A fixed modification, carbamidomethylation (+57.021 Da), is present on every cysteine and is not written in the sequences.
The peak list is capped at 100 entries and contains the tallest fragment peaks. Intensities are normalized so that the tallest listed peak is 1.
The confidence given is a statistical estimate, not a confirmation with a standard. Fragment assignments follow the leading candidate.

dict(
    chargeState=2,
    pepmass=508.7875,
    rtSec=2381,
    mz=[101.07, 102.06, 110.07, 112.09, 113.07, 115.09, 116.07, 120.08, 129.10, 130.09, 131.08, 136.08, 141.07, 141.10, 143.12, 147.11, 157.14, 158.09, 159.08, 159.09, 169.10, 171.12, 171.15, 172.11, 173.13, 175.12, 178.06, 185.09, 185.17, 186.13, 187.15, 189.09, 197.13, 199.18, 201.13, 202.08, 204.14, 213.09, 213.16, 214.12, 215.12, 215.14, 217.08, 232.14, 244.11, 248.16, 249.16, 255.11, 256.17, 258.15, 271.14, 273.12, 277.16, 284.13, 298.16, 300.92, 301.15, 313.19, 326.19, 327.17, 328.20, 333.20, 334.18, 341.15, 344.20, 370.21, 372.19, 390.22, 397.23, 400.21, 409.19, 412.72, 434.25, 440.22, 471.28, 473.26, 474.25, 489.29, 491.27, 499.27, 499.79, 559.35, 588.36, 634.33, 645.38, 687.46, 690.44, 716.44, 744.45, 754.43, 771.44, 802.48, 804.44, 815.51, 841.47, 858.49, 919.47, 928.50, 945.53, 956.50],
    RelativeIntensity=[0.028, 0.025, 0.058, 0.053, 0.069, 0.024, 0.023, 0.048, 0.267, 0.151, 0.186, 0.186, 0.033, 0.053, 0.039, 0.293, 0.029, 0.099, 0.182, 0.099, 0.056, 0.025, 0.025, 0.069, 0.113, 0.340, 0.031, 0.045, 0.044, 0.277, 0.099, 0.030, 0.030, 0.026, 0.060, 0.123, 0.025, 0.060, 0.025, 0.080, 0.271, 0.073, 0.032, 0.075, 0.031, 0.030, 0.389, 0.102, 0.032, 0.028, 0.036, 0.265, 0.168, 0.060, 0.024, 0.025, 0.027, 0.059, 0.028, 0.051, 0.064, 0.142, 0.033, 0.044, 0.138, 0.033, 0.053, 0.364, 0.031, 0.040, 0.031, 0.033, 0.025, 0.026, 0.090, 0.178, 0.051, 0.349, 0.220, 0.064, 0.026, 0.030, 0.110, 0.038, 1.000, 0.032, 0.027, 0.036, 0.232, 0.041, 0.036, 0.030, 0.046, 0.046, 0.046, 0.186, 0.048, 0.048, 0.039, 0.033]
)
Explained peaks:
y1-H2O	129.10
y1-NH3	130.09
a2	131.08
b2-H2O	141.07
y1	147.11
b2	159.08
imm W	159.09
internal-NV-CO	186.13
internal-SN	202.08
internal-NV	214.12
internal-GW	244.11
b3-H2O	255.11
internal-VGV	256.17
internal-NVG	271.14
b3	273.12
internal-SNV	301.15
internal-GVVG	313.19
y2	333.20
a4	344.20
internal-NVGV	370.21
b4	372.19
y3	390.22
y4-H2O	471.28
y4	489.29
y5	588.36
y6	645.38
y7	744.45
y8-NH3	841.47
y8	858.49
y9-NH3	928.50
y9	945.53
Interpretation: ASNVGVVGWK
ID confidence: very high
Mods: none; Molecular formula: C46H73N13O13; Intensity explained: 54%; Residues whose order the peaks leave open: none

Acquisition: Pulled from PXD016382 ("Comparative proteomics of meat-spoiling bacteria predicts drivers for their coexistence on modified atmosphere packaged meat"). Conditions of this sample: material: bacterial cells; medium: meat simulation medium; time: exponential growth phase. Proteolysis: trypsin. The mass spectrometer used was Q Exactive HF-X, with HCD as the fragmentation method.